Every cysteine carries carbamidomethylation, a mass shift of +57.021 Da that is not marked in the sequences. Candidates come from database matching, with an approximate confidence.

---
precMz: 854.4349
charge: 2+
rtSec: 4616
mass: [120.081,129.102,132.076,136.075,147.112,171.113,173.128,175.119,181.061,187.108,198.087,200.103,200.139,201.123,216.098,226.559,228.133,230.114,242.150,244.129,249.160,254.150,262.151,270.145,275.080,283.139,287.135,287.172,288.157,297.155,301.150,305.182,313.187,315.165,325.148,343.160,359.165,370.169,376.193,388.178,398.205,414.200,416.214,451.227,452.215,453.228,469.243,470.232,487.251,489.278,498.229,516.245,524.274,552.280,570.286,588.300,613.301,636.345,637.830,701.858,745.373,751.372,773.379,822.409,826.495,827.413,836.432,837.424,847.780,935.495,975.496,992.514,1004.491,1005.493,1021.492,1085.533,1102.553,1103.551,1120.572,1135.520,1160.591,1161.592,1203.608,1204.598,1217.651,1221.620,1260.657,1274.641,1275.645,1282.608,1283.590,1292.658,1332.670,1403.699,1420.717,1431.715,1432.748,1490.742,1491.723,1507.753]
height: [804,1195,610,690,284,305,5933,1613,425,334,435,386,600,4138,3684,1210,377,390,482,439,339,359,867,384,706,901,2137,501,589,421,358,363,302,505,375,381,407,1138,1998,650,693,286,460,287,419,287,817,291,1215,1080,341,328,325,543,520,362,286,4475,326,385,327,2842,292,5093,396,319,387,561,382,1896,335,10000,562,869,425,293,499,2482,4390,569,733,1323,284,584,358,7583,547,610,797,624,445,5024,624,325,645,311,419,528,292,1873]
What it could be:
#1 TVSQATQGLADFINSR (0.99)
Chemical formula: C72H118N22O26
Calculated mass: 1706.8588 Da
Share of listed intensity explained: 79%
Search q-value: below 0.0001
Explained peaks:
175.12 y1 +R
262.15 y2 +S
376.19 y3 +N
489.28 y4 +I
636.35 y5 +F
751.37 y6 +D
822.41 y7 +A
935.50 y8 +L
992.51 y9 +G
1120.57 y10 +Q
1221.62 y11 +T
1292.66 y12 +A
1420.72 y13 +Q
1507.75 y14 +S
201.12 b2 +TV
288.16 b3 +S
416.21 b4 +Q
487.25 b5 +A
588.30 b6 +T
773.38 b8 +QG
1332.67 b13
359.17 y3-NH3
975.50 y9-NH3
1102.55 y10-H2O
1103.55 y10-NH3
552.28 y10-NH3 2+
1203.61 y11-H2O
1204.60 y11-NH3
1274.64 y12-H2O
637.83 y12-H2O 2+
1403.70 y13-NH3
701.86 y13-H2O 2+
745.37 y14-H2O 2+
270.15 b3-H2O
398.21 b4-H2O
469.24 b5-H2O
570.29 b6-H2O
173.13 a2
171.11 int(GL)
187.11 int(VS)
198.09 int(SQ-H2O)
200.10 int(QA)
200.14 int(IN-CO)
216.10 int(SQ)
228.13 int(IN)
230.11 int(TQ)
242.15 int(GLA)
283.14 int(QAT-H2O)
287.14 int(SQA)
297.16 int(VSQ-H2O)
301.15 int(QAT)
315.17 int(VSQ)
120.08 imm(F)
1275.65 y12-H2O isotope

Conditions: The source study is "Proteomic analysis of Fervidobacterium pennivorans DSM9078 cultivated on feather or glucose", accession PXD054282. The sample was sourced from Fervidobacterium pennivorans DSM 9078. The sample: strain: DSM 9078; genome: CP003260. The digesting enzyme was trypsin. The data come from Orbitrap Exploris 480.